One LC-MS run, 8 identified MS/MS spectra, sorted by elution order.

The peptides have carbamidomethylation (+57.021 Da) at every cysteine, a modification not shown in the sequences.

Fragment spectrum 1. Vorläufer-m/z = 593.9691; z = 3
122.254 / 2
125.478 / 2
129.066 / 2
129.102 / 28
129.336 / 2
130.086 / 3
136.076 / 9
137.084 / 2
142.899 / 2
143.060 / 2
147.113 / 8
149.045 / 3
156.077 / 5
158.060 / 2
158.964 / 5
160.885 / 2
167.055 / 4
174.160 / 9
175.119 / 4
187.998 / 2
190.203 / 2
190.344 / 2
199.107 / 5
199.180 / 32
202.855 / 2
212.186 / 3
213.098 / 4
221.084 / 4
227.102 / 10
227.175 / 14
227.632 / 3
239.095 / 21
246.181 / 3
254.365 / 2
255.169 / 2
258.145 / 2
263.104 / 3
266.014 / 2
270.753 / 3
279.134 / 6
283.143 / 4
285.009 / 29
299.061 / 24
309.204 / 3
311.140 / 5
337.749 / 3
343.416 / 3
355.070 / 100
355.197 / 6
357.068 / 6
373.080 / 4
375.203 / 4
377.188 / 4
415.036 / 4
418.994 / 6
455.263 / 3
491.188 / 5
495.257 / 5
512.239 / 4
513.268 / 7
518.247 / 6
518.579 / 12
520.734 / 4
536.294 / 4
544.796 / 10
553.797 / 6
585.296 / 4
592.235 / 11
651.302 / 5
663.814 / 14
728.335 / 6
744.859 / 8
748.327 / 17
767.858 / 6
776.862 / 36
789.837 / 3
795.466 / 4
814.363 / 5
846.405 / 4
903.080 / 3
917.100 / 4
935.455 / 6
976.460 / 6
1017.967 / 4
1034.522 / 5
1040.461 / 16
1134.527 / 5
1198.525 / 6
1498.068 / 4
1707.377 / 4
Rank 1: LLPEKGTPEYEEM[Oxidation]VK at M+1
Match probability: 99%
Molecular formula: C79H127N17O27S; Explained intensity: 37%; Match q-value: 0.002; Measured neutral mass: 1778.885 Da (M+1 peak)
Fragment annotation: y1-H2O+ = 129.102, y1-NH3+ = 130.086, Y immonium = 136.076, y1+ = 147.113, a2+ = 199.180, b2+ = 227.175, y2+ = 246.181, int. PEK = 355.197, y3-H2O+ = 375.203, int. PEKGT = 513.268, y13+++ = 518.247, y13+++ isotope = 518.579, y8++ = 520.734, y5+ = 651.302, y11++ = 663.814, y12++ = 728.335, y13-CH4SO++ = 744.859, y13-H2O++ = 767.858, y13++ = 776.862, y6+ = 814.363, y8-CH4SO+ = 976.460, y8+ = 1040.461, y10-CH4SO+ = 1134.527, y10+ = 1198.525

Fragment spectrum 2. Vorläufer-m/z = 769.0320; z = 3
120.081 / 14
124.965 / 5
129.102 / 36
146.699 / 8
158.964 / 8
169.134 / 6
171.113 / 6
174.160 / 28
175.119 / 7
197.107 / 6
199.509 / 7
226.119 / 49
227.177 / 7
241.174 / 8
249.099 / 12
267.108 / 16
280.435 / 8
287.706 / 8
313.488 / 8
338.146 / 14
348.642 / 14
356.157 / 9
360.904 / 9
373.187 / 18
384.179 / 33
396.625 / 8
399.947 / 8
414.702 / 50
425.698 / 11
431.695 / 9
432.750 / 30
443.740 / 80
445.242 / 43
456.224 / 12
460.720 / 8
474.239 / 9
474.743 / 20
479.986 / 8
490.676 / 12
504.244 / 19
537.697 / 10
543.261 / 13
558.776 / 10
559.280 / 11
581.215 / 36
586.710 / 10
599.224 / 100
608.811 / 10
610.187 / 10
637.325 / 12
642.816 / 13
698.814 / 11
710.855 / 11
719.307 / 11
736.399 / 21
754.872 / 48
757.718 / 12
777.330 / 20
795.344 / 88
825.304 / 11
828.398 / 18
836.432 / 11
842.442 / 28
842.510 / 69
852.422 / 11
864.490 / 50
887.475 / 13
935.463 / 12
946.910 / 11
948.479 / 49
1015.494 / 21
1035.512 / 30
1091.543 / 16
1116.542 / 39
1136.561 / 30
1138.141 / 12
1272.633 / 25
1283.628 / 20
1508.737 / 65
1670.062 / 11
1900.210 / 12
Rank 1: EHAM[Oxidation]NPVPQFTSPDYKPSNK at M+2
Match probability: 99%
Molecular formula: C101H151N27O33S; Explained intensity: 43%; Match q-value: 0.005; Measured neutral mass: 2304.074 Da (M+2 peak)
Fragment annotation: F immonium = 120.081, y1-H2O+ = 129.102, b2-H2O+ = 249.099, b2+ = 267.108, b3+ = 338.146, b6++ = 348.642, int. PQF = 373.187, y4+ = 445.242, y8++ = 474.743, int. PDYK = 504.244, b5-H2O+ = 581.215, b5+ = 599.224, y6+ = 736.399, y13++ = 754.872, b7-H2O+ = 777.330, b7+ = 795.344, b8-CH4SO+ = 828.398, y8+ = 948.479, y9+ = 1035.512, y10+ = 1136.561, y11+ = 1283.628, y13+ = 1508.737

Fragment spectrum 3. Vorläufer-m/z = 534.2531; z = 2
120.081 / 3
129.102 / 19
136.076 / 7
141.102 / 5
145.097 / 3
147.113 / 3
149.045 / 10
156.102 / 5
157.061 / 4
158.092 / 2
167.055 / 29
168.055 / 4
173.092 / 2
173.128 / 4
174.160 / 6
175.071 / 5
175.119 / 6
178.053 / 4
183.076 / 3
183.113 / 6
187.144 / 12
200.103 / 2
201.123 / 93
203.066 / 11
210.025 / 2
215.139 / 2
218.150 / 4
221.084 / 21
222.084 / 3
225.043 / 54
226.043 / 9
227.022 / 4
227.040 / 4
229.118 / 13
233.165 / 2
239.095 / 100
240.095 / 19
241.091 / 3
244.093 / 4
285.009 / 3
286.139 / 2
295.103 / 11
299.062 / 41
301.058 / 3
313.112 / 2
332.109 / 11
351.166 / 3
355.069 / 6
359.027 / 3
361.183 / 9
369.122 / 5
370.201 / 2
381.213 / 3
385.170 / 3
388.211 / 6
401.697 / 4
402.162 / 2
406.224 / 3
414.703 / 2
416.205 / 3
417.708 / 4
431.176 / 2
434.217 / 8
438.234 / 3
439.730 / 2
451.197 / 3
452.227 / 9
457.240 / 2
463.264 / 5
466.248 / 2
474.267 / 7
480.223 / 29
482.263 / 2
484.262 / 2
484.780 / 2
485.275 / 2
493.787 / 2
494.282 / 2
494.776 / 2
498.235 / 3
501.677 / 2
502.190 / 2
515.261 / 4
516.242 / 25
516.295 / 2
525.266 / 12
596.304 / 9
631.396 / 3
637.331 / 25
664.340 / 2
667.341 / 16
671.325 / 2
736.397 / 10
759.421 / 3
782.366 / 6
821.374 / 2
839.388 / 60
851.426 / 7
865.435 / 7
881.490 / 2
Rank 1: SDEVYLGER
Match probability: 85%
Molecular formula: C45H70N12O18; Precursor error: -1.4 ppm; Explained intensity: 11%; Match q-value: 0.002; Measured neutral mass: 1066.492 Da
Fragment annotation: Y immonium = 136.076, y1-NH3+ = 158.092, a2+ = 175.071, y1+ = 175.119, b2+ = 203.066, b3+ = 332.109, y3+ = 361.183, b4+ = 431.176, y4-NH3+ = 457.240, y4+ = 474.267, y5+ = 637.331, y6+ = 736.397, y7+ = 865.435

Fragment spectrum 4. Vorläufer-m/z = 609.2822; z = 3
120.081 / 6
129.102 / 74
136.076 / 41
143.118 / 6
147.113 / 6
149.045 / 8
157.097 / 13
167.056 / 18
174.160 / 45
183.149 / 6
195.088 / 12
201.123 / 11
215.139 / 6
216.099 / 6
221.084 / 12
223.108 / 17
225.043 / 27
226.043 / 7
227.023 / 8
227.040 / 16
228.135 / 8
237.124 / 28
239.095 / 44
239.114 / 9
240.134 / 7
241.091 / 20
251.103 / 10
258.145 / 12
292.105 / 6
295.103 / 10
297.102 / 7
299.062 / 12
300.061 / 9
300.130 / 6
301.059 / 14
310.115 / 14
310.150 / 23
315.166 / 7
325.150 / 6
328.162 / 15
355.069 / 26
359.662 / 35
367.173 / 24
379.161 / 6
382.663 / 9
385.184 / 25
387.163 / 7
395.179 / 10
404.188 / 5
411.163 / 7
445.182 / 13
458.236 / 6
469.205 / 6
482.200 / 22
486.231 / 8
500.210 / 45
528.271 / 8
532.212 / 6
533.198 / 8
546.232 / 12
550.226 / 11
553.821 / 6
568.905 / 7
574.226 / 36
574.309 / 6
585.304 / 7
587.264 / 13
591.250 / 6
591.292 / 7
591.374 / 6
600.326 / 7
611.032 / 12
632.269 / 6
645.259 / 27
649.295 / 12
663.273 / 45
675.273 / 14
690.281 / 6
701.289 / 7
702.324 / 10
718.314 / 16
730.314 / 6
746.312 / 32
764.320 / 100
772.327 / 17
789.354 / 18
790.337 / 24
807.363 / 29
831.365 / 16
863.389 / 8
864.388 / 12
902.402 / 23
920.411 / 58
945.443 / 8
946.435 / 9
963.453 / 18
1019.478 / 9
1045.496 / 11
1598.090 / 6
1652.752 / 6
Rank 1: YSQGNVSAVGVTYDGHTA
Match probability: 99%
Molecular formula: C78H116N22O29; Precursor error: -1.7 ppm; Explained intensity: 58%; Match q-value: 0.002; Measured neutral mass: 1824.825 Da
Fragment annotation: int. VG-CO = 129.102, Y immonium = 136.076, int. VG = 157.097, int. GH = 195.088, int. VT = 201.123, int. SQ = 216.099, a2+ = 223.108, int. AVG = 228.135, int. HT = 239.114, int. VSA-H2O = 240.134, b2+ = 251.103, int. VSA = 258.145, int. QGN = 300.130, int. DGH = 310.115, y3-H2O+ = 310.150, int. SAVG = 315.166, y3+ = 328.162, y4-H2O+ = 367.173, b3+ = 379.161, y7++ = 382.663, y4+ = 385.184, int. SQGN = 387.163, int. DGHT = 411.163, y5-H2O+ = 482.200, y5+ = 500.210, b5-H2O+ = 532.212, b5-NH3+ = 533.198, b5+ = 550.226, b6-NH3+ = 632.269, y6-H2O+ = 645.259, b6+ = 649.295, y6+ = 663.273, b7-H2O+ = 718.314, y7-H2O+ = 746.312, y7+ = 764.320, b8-H2O+ = 789.354, b8-NH3+ = 790.337, b8+ = 807.363, y8+ = 863.389, y9-H2O+ = 902.402, y9+ = 920.411, b10-H2O+ = 945.443, b10-NH3+ = 946.435, b10+ = 963.453, y10+ = 1019.478, b11-NH3+ = 1045.496

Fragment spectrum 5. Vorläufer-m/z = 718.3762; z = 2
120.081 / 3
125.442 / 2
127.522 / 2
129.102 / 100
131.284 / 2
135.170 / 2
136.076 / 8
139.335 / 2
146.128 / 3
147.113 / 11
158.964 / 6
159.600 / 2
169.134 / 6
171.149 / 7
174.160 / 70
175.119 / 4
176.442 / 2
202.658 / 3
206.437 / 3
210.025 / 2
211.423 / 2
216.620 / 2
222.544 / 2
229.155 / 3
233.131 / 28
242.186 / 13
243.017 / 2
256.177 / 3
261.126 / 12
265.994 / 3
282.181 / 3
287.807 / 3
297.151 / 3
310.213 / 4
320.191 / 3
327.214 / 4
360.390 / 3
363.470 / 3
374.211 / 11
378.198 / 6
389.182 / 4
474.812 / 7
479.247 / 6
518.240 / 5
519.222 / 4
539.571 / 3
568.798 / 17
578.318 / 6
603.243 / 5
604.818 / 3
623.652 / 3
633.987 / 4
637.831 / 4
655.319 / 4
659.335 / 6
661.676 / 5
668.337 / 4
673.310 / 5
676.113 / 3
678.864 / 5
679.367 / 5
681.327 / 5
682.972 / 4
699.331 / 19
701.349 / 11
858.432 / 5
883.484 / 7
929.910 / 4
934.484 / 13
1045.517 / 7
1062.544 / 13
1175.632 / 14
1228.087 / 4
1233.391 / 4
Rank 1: M[Oxidation]ILQGDAIVTSSGK
Match probability: 99%
Molecular formula: C60H106N16O22S; Precursor error: -0.7 ppm; Explained intensity: 41%; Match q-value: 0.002; Measured neutral mass: 1434.738 Da
Fragment annotation: y1-H2O+ = 129.102, y1+ = 147.113, a2+ = 233.131, b2+ = 261.126, b3-CH4SO+ = 310.213, b3+ = 374.211, y4+ = 378.198, y5+ = 479.247, y6+ = 578.318, b8+ = 858.432, y10+ = 934.484, y11-NH3+ = 1045.517, y11+ = 1062.544, y12+ = 1175.632

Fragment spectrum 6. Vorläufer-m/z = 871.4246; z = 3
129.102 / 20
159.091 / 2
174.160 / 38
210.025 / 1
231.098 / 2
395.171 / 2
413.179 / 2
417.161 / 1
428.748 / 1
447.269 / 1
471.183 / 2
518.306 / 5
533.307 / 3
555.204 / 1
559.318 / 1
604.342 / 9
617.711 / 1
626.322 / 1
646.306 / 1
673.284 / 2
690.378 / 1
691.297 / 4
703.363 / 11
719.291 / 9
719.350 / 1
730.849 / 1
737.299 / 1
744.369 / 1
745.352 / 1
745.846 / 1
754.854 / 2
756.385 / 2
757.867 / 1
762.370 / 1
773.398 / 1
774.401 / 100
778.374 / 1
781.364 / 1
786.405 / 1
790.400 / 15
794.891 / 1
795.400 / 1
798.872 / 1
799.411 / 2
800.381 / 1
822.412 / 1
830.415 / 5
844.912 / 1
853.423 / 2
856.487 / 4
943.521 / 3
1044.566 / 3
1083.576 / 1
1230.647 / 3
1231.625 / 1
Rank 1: TEADVTYN[Deamidated]GGATTVWTSPTVGQQVK at M+1
Match probability: 90%
Molecular formula: C113H175N29O42; Explained intensity: 14%; Measured neutral mass: 2611.252 Da (M+1 peak)
Fragment annotation: y1-H2O+ = 129.102, W immonium = 159.091, b2+ = 231.098, b4+ = 417.161, y8++ = 428.748, y5+ = 559.318, y8+ = 856.487, y9+ = 943.521, y10+ = 1044.566, y11+ = 1230.647

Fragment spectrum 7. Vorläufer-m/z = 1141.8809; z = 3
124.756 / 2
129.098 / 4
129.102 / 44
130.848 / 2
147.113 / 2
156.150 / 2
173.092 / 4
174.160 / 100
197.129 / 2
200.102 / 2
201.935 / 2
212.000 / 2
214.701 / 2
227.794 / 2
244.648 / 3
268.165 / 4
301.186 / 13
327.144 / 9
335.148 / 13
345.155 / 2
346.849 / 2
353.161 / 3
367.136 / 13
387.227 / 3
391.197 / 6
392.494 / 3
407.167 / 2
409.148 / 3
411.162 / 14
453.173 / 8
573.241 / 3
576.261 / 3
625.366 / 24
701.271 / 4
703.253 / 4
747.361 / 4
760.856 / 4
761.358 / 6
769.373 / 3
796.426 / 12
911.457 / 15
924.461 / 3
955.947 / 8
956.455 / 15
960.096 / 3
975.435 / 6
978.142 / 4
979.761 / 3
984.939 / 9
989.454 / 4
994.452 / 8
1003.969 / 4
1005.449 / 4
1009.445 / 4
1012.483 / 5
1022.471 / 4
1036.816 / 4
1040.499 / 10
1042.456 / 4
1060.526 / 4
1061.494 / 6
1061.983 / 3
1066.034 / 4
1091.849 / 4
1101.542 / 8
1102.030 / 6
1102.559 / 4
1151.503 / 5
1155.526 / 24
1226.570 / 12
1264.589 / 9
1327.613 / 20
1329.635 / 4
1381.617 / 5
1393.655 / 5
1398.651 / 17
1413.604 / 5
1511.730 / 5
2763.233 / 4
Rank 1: ATLTQDMKDM[Oxidation]IGAQLNYLATADEN[Deamidated]GNPQVGPK at M+2
Match probability: 90%
Molecular formula: C144H233N39O53S2; Explained intensity: 46%; Measured neutral mass: 3422.621 Da (M+2 peak)
Fragment annotation: y1-H2O+ = 129.102, y1+ = 147.113, b2+ = 173.092, b3-H2O+ = 268.165, y3+ = 301.186, b4+ = 387.227, int. LNY = 391.197, b10++ = 576.261, y6+ = 625.366, y15-H2O++ = 747.361, b14++ = 760.856, b7+ = 761.358, y8+ = 796.426, y9+ = 911.457, b17++ = 955.947, b17++ isotope = 956.455, b18-NH3++ = 1003.969, b18++ = 1012.483, y10+ = 1040.499, b10+ = 1151.503, y11+ = 1155.526, y12+ = 1226.570, b11+ = 1264.589, y13+ = 1327.613, y14-NH3+ = 1381.617, y14+ = 1398.651, y15+ = 1511.730

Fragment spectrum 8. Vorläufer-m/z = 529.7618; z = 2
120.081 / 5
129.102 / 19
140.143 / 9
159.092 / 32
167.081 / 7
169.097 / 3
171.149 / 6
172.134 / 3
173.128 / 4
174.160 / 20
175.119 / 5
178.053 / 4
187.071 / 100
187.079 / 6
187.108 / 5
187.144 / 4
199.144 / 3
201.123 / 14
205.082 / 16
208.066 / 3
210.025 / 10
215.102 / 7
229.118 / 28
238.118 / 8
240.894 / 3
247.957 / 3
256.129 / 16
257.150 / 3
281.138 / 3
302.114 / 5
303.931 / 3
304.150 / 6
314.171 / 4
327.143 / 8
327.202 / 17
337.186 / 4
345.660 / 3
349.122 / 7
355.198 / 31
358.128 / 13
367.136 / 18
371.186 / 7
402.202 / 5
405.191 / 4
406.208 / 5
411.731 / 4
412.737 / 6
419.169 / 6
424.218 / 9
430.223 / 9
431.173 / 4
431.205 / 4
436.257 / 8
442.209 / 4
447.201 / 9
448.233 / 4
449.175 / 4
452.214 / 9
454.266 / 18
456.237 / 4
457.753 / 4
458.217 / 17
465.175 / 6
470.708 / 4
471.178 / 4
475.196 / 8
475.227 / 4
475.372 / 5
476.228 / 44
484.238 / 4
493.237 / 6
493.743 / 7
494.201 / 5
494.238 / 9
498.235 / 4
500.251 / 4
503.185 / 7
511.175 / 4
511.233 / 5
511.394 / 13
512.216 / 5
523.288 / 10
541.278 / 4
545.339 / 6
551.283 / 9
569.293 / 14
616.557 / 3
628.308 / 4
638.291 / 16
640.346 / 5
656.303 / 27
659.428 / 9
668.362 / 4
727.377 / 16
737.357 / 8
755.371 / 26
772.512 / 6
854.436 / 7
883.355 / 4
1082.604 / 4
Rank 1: VDWPSAVVEG
Match probability: 98%
Molecular formula: C48H71N11O16; Precursor error: +1.0 ppm; Explained intensity: 38%; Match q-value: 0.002; Measured neutral mass: 1057.509 Da
Fragment annotation: W immonium = 159.092, y2-H2O+ = 187.071, a2+ = 187.108, y2+ = 205.082, b2+ = 215.102, int. PSA-H2O = 238.118, int. PSA = 256.129, y3+ = 304.150, int. PSAV = 355.198, int. WPSA = 442.209, int. PSAVV = 454.266, b4+ = 498.235, a6+ = 628.308, b6-H2O+ = 638.291, b6+ = 656.303, a7+ = 727.377, b7-H2O+ = 737.357, b7+ = 755.371, b8+ = 854.436

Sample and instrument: Proteins were digested with trypsin. Analysis was carried out on Q Exactive HF.